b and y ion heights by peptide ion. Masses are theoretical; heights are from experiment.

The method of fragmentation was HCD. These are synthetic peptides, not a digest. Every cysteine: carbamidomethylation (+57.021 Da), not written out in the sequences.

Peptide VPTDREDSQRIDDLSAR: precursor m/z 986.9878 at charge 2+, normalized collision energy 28
175.119 [8] <y1>; 246.156 [2] <y2>; 333.188 [2] <y3>;
446.272 [73] <y4>; 561.299 [100] <y5>; 569.304 [4] <b5>;
676.326 [3] <y6>; 698.347 [12] <b6>; 702.839 [2] <y12 2+>;
706.842 [5] <b12 2+>; 764.355 [8] <b13 2+>; 780.890 [81] <y13 2+>;
789.410 [3] <y7>; 813.374 [41] <b7>; 820.897 [2] <b14 2+>;
838.403 [2] <y14 2+>; 888.927 [6] <y15 2+>; 899.932 [28] <b16 2+>;
937.454 [2] <y16 2+>; 945.511 [2] <y8>; 1160.602 [25] <y10>;
1275.629 [6] <y11>; 1412.676 [29] <b12>; 1527.703 [13] <b13>

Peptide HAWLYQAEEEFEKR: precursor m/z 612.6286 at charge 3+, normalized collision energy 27
175.119 [17] <y1>; 209.103 [83] <b2>; 290.166 [12] <y4 2+>;
303.214 [39] <y2>; 336.169 [22] <b5 2+>; 354.687 [9] <y5 2+>;
395.183 [23] <b3>; 400.198 [35] <b6 2+>; 419.209 [17] <y6 2+>;
432.257 [16] <y3>; 435.716 [24] <b7 2+>; 483.730 [17] <y7 2+>;
500.238 [8] <b8 2+>; 508.267 [75] <b4>; 519.249 [27] <y8 2+>;
564.759 [4] <b9 2+>; 579.325 [38] <y4>; 583.278 [14] <y9 2+>;
629.280 [4] <b10 2+>; 664.810 [28] <y10 2+>; 671.330 [73] <b5>;
702.815 [2] <b11 2+>; 708.367 [43] <y5>; 721.352 [27] <y11 2+>;
767.336 [2] <b12 2+>; 799.389 [48] <b6>; 814.391 [100] <y12 2+>;
837.410 [75] <y6>; 849.910 [57] <y13 2+>; 870.426 [32] <b7>;
966.453 [50] <y7>; 999.468 [17] <b8>; 1037.490 [59] <y8>;
1128.511 [9] <b9>; 1165.548 [13] <y9>; 1257.553 [8] <b10>;
1328.612 [8] <y10>; 1441.696 [2] <y11>

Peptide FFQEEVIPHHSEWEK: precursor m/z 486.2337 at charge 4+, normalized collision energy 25
147.113 [3] <y1>; 276.155 [1] <y2>; 295.144 [4] <b2>;
296.142 [1] <y4 2+>; 350.498 [6] <y8 3+>; 388.193 [2] <y9 3+>;
408.188 [2] <y6 2+>; 421.216 [1] <y10 3+>; 423.203 [5] <b3>;
462.235 [2] <y3>; 476.717 [15] <y7 2+>; 525.244 [100] <y8 2+>;
549.930 [2] <y13 3+>; 552.245 [5] <b4>; 581.786 [18] <y9 2+>;
591.277 [1] <y4>; 598.953 [2] <y14 3+>; 631.320 [7] <y10 2+>;
678.309 [3] <y5>; 681.288 [13] <b5>; 695.841 [2] <y11 2+>;
760.362 [3] <y12 2+>; 780.356 [14] <b6>; 815.368 [10] <y6>;
952.427 [1] <y7>; 1049.480 [2] <y8>

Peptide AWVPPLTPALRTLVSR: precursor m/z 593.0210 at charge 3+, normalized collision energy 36
175.119 [10] <y1>; 258.124 [49] <b2>; 262.151 [1] <y2>;
506.817 [11] <y9 2+>; 557.341 [13] <y10 2+>; 613.883 [13] <y11 2+>;
662.409 [66] <y12 2+>; 710.935 [100] <y13 2+>; 760.470 [16] <y14 2+>;
915.573 [1] <y8>; 1012.626 [1] <y9>

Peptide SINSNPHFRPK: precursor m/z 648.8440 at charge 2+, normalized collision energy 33
147.113 [100] <y1>; 201.123 [22] <b2>; 244.166 [17] <y2>;
315.166 [11] <b3>; 342.701 [3] <y5 2+>; 391.227 [11] <y6 2+>;
400.267 [4] <y3>; 402.198 [3] <b4>; 547.335 [17] <y4>;
548.786 [26] <y9 2+>; 684.394 [5] <y5>; 781.447 [76] <y6>;
895.490 [13] <y7>; 982.522 [17] <y8>; 1053.522 [5] <b9>;
1096.565 [27] <y9>